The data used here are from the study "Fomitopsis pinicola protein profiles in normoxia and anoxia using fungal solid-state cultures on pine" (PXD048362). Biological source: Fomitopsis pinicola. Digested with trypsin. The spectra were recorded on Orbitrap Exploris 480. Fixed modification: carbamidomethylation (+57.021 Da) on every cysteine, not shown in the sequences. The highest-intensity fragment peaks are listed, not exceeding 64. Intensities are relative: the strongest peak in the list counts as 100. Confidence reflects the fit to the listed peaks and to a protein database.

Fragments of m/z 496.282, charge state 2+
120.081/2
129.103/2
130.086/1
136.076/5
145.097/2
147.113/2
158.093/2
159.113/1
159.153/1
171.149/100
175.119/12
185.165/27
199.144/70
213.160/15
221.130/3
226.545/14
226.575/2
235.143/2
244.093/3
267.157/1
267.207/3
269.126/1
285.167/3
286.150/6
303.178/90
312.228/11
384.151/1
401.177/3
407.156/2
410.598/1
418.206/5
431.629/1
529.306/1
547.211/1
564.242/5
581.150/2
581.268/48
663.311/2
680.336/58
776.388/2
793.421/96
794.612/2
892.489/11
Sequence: VVIVYDQR
ID confidence: 99%
Modified residues: none
Calculated monoisotopic mass: 990.5498 Da
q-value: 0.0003
Neutral mass: 990.549 Da
Stretches of unproven order: none
Peak annotations:
171.149: a2
793.421: y6
303.178: y2
199.144: b2
680.336: y5
581.268: y4
185.165: internal VI-28
213.160: internal VI
175.119: y1
312.228: b3
892.489: y7
286.150: y2-17
418.206: y3
136.076: immonium Y
564.242: y4-17
401.177: y3-17
244.093: internal DQ
285.167: y2-18
158.093: y1-17
776.388: y6-17
407.156: internal YDQ
663.311: y5-17